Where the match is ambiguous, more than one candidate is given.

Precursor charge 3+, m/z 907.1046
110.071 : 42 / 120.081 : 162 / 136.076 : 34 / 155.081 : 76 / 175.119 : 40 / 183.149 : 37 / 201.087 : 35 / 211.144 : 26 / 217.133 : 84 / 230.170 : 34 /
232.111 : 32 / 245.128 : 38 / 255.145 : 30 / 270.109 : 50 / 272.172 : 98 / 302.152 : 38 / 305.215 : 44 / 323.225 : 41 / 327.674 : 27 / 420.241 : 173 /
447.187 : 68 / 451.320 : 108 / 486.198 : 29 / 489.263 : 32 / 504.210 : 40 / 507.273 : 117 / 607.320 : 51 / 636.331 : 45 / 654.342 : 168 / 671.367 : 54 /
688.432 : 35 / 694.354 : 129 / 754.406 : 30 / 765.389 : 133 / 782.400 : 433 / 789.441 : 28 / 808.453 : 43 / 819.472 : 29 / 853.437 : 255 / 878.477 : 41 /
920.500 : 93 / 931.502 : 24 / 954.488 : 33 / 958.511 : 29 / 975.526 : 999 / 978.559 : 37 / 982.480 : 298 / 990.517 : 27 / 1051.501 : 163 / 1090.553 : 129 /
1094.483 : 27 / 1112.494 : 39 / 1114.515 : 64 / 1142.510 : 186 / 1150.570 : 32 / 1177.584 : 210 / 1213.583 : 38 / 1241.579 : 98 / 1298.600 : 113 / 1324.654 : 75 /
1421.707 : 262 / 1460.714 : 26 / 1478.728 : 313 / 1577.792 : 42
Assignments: 175.119 y1, 272.172 y2, 607.320 y5, 694.354 y6, 765.389 y7, 878.477 y8, 975.526 y9, 1090.553 y10, 1177.584 y11, 1324.654 y12, 1421.707 y13, 1478.728 y14, 1577.792 y15, 420.241 b1, 507.273 b2, 654.342 b3, 782.400 b4, 853.437 b5, 982.480 b6, 1142.510 b7, 1241.579 b8, 1298.600 b9, 255.145 y2-NH3, 1460.714 y14-H2O, 489.263 b2-H2O, 636.331 b3-H2O, 754.406 a4, 954.488 a6, 1114.515 a7, 1213.583 a8, 155.081 int(GP), 183.149 int(PL-CO), 201.087 int(AE), 211.144 int(PL), 217.133 int(PF-CO), 245.128 int(PF), 302.152 int(GPF), 447.187 int(PFSD), 120.081 F immonium, 305.215 cleaved tag
Putative IDs:
1. [TMTpro]-N[Deamidated]SFQAEC[Carbamidomethyl]VGPFSDPLASSTFPR | very high
Elemental formula: C114[13C]7H180N28[15N]2O39S; Calculated monoisotopic mass: 2718.2920 Da; Error: -0.0 ppm; Intensity explained: 83%; Backbone bonds with an ion: 19 of 21; Protein match: Disks large-associated protein 1 (Dlgap1, P97836); Protein positions: 51-72; Species: Rattus norvegicus; Neutral mass: 2718.292 Da

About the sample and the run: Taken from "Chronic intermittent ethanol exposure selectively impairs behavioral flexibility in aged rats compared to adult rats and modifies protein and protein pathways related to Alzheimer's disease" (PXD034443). Organism: Rattus norvegicus. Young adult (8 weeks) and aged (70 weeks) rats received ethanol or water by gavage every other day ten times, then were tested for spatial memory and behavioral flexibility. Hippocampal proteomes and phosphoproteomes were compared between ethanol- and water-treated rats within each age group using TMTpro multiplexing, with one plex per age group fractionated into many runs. The sample: material: hippocampus; time: young adult (8 weeks old at start); tmt mix: ethanol gavage and water gavage rats; fraction: 20. Cleavage enzyme: trypsin. Data acquired on Q Exactive HF.